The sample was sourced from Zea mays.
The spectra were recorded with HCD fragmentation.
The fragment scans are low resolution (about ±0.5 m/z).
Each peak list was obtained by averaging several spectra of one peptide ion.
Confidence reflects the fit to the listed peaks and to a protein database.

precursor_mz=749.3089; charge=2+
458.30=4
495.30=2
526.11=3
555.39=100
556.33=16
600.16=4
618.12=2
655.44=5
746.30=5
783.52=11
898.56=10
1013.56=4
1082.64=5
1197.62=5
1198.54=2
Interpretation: SDDS(+79.97)DDEVPIGLR 55%; else S(+79.97)DDSDDEVPIGLR 45%
Fragment matches, assuming the first:
mz,ion
458.30,y4
555.39,y5
783.52,y7
898.56,y8
1013.56,y9
600.16,b5
1082.64,y10-98
1197.62,y11-98
746.30,b7-98
556.33,y5 isotope
1198.54,y11-98 isotope